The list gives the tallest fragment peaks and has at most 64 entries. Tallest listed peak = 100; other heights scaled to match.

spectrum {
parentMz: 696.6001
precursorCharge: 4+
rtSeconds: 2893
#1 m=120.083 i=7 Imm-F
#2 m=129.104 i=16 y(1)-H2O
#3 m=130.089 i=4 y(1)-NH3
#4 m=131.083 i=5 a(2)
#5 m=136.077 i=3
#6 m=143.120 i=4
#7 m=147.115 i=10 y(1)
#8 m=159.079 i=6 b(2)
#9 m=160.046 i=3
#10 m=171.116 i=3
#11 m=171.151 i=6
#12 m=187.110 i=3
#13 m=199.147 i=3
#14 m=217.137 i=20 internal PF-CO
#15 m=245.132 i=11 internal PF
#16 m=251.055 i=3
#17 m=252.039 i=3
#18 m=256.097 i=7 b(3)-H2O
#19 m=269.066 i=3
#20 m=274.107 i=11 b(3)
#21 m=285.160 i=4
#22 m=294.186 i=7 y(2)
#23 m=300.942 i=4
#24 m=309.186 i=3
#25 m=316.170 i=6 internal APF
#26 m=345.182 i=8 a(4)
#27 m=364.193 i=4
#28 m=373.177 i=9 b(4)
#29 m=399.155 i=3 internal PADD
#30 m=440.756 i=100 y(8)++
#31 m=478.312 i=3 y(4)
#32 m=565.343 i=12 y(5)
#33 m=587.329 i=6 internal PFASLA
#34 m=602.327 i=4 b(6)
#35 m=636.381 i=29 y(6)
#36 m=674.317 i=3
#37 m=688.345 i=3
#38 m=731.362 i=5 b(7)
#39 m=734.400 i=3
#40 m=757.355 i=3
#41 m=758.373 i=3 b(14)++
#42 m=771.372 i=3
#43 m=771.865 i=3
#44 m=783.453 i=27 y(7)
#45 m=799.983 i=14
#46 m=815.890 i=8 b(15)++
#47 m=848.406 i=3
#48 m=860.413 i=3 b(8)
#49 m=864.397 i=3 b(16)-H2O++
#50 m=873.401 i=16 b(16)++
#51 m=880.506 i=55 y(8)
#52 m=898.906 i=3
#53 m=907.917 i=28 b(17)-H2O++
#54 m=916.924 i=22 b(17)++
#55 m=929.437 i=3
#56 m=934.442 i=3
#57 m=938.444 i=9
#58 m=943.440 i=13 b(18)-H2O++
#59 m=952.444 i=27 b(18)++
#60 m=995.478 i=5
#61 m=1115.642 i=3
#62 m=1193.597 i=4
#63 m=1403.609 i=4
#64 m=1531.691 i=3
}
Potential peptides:
- GTDVKTEEETTRPADDSAPFASLAFK	0.99
Precursor error: +14.9 ppm
Share of listed intensity explained: 80%
Protein: Elongation factor G (fusA, A0A2R7ZU98)
Protein's organism: Carnobacterium divergens
Neutral mass: 2782.371 Da

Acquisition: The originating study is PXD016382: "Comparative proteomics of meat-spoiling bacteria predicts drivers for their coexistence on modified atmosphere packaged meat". Conditions of this sample: material: bacterial cells; medium: meat simulation medium; time: exponential growth phase. The peptides result from digestion with trypsin. MS/MS on Q Exactive HF-X, fragmentation by HCD.